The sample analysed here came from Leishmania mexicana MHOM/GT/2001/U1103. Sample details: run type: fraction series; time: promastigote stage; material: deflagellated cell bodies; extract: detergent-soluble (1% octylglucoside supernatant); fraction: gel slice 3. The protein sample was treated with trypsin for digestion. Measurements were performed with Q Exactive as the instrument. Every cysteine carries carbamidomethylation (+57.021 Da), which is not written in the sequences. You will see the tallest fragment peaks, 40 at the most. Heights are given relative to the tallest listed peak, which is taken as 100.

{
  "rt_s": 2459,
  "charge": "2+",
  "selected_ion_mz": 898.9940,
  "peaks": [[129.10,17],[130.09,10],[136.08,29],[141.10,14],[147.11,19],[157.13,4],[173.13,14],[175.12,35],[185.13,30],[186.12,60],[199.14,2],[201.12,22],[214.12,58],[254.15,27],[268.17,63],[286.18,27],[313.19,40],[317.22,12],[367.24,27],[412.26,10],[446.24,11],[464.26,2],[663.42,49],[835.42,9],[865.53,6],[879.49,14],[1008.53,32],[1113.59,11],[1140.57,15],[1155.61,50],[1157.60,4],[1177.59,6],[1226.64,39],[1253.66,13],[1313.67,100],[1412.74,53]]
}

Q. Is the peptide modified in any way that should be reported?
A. No modification to report.

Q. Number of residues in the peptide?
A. Length: 16 residues.

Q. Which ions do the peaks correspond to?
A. y1 at 175.12, y5 at 663.42, y7 at 879.49, y8 at 1008.53, y9 at 1155.61, y10 at 1226.64, y11 at 1313.67, y12 at 1412.74, b2 at 185.13, b3 at 286.18, b3-H2O at 268.17, b4-H2O at 367.24, a2 at 157.13, internal-TV-CO at 173.13, internal-VV at 199.14, internal-TV at 201.12, immonium Y at 136.08

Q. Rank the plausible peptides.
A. IATVVSAFETDIYVLR, 99%

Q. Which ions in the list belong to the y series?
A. y1, y5, y7, y8, y9, y10, y11 and y12.

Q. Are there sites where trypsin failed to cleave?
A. The peptide contains none.

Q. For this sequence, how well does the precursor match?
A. The deviation from the calculated m/z of 898.9933 is +0.8 ppm.